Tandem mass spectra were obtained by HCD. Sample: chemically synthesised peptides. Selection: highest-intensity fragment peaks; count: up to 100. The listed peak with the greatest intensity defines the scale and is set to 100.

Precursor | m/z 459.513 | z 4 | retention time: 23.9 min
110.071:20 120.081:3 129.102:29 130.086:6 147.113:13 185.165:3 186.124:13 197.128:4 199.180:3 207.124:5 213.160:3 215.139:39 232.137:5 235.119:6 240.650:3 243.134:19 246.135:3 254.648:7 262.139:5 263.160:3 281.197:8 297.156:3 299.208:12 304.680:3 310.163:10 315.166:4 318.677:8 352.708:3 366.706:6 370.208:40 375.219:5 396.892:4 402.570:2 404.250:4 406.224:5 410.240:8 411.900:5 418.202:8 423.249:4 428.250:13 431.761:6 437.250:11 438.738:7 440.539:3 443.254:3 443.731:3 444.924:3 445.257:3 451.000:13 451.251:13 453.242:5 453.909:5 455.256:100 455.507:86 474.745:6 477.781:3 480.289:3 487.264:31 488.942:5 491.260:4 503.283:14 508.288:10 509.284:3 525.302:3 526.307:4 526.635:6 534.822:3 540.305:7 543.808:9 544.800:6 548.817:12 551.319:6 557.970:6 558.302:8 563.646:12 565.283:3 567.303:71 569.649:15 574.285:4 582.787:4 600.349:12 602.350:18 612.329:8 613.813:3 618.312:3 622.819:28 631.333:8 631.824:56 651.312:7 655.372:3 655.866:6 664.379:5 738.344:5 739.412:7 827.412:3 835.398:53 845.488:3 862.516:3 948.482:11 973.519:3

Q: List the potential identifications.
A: KELHQLLPHHVLQDK - 99%

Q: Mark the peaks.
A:
147.113 y1+
262.139 y2+
503.283 y4+
602.350 y5+
739.412 y6+
370.208 y6++
438.738 y7++
973.519 y8+
487.264 y8++
543.808 y9++
600.349 y10++
664.379 y11++
443.254 y11+++
488.942 y12+++
526.635 y13+++
569.649 y14+++
508.288 b4+
254.648 b4++
318.677 b5++
375.219 b6++
862.516 b7+
431.761 b7++
480.289 b8++
548.817 b9++
411.900 b10+++
444.924 b11+++
525.302 b13+++
563.646 b14+++
129.102 y1-H2O+
130.086 y1-NH3+
655.372 y11-H2O++
655.866 y11-NH3++
491.260 b4-NH3+
246.135 b4-NH3++
310.163 b5-NH3++
366.706 b6-NH3++
845.488 b7-NH3+
423.249 b7-NH3++
540.305 b9-NH3++
455.256 precursor-NH3++++
110.071 imm(H)
445.257 b11+++ isotope
455.507 precursor-NH3++++ isotope

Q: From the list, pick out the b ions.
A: b4, b5, b6, b7, b8, b9, b10, b11, b13 and b14.

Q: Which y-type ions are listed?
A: y1, y2, y4, y5, y6, y7, y8, y9, y10, y11, y12, y13 and y14.